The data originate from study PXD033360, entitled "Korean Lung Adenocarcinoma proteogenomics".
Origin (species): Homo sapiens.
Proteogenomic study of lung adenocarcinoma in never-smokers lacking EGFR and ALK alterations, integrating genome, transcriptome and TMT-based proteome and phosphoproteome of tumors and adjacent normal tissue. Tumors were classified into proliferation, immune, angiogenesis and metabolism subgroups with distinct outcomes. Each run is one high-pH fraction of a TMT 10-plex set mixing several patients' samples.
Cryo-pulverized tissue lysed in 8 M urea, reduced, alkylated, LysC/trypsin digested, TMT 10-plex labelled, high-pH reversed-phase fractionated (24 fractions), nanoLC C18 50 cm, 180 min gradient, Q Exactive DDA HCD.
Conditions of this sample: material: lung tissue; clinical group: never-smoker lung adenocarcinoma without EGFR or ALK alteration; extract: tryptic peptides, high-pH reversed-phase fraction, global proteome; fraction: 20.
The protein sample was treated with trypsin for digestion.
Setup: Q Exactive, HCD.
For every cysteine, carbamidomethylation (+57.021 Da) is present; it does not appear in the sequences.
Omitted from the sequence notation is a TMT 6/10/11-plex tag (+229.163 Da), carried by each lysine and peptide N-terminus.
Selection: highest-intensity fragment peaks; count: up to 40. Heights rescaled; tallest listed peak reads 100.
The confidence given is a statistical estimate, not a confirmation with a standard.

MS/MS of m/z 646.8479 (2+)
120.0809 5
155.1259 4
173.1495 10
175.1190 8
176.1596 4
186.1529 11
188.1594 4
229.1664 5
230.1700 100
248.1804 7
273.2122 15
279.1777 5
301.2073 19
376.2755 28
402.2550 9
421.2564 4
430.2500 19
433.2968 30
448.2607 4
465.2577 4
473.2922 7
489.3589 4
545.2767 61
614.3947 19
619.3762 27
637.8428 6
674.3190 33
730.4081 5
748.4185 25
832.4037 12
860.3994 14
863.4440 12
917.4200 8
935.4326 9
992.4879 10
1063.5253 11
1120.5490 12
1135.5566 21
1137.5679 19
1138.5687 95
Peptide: AEDEWGK
Estimated confidence: 0.99
Alternative assignments: none
Elemental formula: C52[13C]8H91N11[15N]2O18
Monoisotopic mass: 1291.6814 Da
Error: -0.1 ppm
Share of listed intensity explained: 61%
Cleavages seen: 6 of 6
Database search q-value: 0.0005
From protein: Ferritin light chain (FTL, P02792)
Taxon: Homo sapiens
Measured neutral mass: 1291.681 Da
Specificity: one end was not made by the enzyme
Identified fragments: 376.2755 y1, 433.2968 y2, 619.3762 y3, 748.4185 y4, 863.4440 y5, 992.4879 y6, 301.2073 b1, 430.2500 b2, 545.2767 b3, 674.3190 b4, 860.3994 b5, 917.4200 b6, 730.4081 y4-H2O, 273.2122 a1, 402.2550 a2, 832.4037 a5, 637.8428 p-H2O^2, 230.1700 intact tag